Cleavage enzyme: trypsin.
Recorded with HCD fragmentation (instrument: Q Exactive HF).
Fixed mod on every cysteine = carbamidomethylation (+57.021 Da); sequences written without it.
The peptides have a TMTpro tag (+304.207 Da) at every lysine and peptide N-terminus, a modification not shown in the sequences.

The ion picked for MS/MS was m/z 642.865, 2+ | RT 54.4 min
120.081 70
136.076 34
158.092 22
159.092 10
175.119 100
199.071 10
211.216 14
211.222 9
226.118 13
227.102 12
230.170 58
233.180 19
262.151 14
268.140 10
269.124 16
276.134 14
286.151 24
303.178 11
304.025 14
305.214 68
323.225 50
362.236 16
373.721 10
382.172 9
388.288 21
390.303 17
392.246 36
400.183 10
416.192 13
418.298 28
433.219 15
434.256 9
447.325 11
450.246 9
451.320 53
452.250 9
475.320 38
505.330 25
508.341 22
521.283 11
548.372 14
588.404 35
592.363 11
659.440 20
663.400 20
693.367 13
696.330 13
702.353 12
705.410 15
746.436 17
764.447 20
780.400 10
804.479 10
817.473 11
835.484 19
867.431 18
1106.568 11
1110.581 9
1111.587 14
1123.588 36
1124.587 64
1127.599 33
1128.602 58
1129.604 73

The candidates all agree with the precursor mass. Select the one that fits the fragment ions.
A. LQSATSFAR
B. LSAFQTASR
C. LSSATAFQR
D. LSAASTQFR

The answer is C. Ion types: b and y; matched: 3 for A, 6 for B, 13 for C and 7 for D.

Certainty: 99%
Peak identities: 120.08 [imm. F], 158.09 [y1-NH3], 175.12 [y1], 286.15 [y2-NH3], 303.18 [y2], 305.21 [cleaved tag], 390.30 [a1], 418.30 [b1], 433.22 [y3-NH3], 450.25 [y3], 505.33 [b2], 521.28 [y4], 592.36 [b3], 663.40 [b4], 693.37 [y6], 746.44 [b5-H2O], 764.45 [b5], 780.40 [y7], 817.47 [b6-H2O], 835.48 [b6], 867.43 [y8]